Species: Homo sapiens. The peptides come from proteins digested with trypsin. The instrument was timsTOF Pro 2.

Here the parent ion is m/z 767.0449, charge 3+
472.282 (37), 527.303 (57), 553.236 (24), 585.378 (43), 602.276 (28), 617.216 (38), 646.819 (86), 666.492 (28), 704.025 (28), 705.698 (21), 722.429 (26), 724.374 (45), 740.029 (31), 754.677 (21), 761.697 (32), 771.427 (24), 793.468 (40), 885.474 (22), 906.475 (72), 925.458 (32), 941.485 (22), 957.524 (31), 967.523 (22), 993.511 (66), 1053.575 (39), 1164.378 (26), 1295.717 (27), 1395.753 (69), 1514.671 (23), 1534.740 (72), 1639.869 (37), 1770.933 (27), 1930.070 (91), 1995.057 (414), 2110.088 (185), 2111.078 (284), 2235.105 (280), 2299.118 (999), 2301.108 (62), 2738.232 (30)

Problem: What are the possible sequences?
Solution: {"[+42.0106]-M[+15.9949]DPQEM[+15.9949]VVKNPYAHISIPR": "near certain, 99%"}

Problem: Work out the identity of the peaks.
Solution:
| m/z | ion |
|---|---|
| 2299.118 | precursor+ |
| 1995.057 | y17+ |
| 2111.078 | y18+ isotope |
| 2110.088 | y18+ |
| 527.303 | y9++ |
| 585.378 | y5+ |
| 793.468 | y7+ |
| 1053.575 | y9+ |
| 472.282 | y4+ |
| 1295.717 | y11+ |
| 722.429 | y6+ |
| 885.474 | y15++ |

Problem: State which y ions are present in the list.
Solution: y4, y5, y6, y7, y9, y11, y15, y17 and y18.

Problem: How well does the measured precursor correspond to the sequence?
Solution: The calculated m/z equals 767.0452; accordingly, the error equals -0.3 ppm.

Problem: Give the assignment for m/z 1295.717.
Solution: The ion y11+ accounts for m/z 1295.717: the last 11 residues (KNPYAHISIPR), charge 1+.

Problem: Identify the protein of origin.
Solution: Cysteine-rich tail protein 1 (CYSRT1, A8MQ03), residues 1 to 19.